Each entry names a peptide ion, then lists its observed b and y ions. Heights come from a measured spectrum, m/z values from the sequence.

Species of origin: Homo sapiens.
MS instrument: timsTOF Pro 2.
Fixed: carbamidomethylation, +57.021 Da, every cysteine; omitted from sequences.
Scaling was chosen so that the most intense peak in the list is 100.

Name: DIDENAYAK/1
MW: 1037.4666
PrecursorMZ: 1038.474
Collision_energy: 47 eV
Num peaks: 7
381.213 82 y3
473.188 100 b4
566.293 82 y5
587.231 59 b5
658.268 86 b6
695.336 87 y6
923.447 89 y8

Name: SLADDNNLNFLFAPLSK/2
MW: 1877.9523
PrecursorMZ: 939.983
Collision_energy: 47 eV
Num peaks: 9
444.282 100 y4
515.319 51 y5
616.257 43 b6
662.387 32 y6
730.300 84 b7
775.471 43 y7
922.540 9 y8
1036.583 33 y9
1104.496 47 b10

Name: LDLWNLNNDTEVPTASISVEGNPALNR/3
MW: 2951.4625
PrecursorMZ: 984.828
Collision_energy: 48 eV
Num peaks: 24
229.118 54 b2
289.162 20 y2
342.202 53 b3
402.246 55 y3
528.282 47 b4
570.336 49 y5
642.325 46 b5
684.379 67 y6
741.400 99 y7
755.409 34 b6
763.402 42 y15 2+
869.452 34 b7
870.443 44 y8
969.511 100 y9
983.495 56 b8
985.495 50 y19 2+
1056.543 94 y10
1098.521 15 b9
1169.627 42 y11
1256.659 39 y12
1327.696 21 y13
1328.612 28 b11
1427.680 6 b12
1525.797 17 y15

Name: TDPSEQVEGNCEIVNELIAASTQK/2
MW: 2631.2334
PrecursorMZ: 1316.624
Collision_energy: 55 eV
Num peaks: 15
463.251 71 y4
534.288 100 y5
605.325 38 y6
658.268 25 b6
718.409 13 y7
757.336 74 b7
831.493 62 y8
886.379 75 b8
943.400 63 b9
960.536 45 y9
1057.443 65 b10
1074.579 27 y10
1286.731 37 y12
1415.774 24 y13
1558.669 49 b14